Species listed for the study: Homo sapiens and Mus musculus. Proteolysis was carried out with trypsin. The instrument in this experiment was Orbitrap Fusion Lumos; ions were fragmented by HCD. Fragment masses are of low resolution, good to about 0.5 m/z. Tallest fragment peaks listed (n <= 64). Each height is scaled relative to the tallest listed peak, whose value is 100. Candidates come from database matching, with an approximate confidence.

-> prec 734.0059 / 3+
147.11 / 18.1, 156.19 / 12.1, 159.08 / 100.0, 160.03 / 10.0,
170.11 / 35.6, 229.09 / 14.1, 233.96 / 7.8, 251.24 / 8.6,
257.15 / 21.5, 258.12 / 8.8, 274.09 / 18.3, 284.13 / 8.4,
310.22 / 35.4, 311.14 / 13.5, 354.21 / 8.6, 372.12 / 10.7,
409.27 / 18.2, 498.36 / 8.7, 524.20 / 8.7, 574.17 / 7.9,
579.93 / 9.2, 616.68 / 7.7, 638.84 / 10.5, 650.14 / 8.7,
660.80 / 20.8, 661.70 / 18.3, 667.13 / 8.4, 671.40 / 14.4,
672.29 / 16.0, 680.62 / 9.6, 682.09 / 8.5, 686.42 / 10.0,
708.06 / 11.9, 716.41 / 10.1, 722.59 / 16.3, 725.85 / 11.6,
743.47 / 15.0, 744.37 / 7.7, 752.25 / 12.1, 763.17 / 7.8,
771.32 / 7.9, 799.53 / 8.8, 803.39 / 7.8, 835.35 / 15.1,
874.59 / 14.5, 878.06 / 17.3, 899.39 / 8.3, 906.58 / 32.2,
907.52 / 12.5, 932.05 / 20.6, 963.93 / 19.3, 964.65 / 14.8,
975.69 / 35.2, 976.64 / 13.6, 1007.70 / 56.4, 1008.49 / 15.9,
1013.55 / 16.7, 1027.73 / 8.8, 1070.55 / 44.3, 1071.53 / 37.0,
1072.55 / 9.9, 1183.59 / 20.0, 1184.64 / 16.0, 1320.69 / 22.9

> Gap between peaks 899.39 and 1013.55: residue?
Delta = 114.16; match: asparagine (N) (residue mass 114.04).

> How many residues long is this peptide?
Its length is 19 residues.

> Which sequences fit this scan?
#1 WSDGSM(+15.99)SLHLGNEVFDVYK 99%

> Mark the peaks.
159.08  W immonium
1007.70  y(18)(2+)
1070.55  y(9)
1071.53  y(9)+i
310.22  y(2)
906.58  y(16)(2+)
1320.69  y(11)
660.80  y(11)(2+)
1183.59  y(10)
963.93  y(17)(2+)
274.09  b(2)
409.27  y(3)
147.11  y(1)
878.06  y(15)(2+)
1013.55  y(8)
1184.64  y(10)+i
672.29  y(18)(3+)
671.40  y(5)
1027.73  b(18)(2+)
524.20  y(4)
899.39  y(7)

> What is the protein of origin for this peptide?
RNA polymerase-associated protein LEO1 (LEO1, Q8WVC0, Homo sapiens), residues 443 to 461 (shared; other genes: 1).

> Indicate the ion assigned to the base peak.
It is W immonium at m/z 159.08: the immonium ion of tryptophan.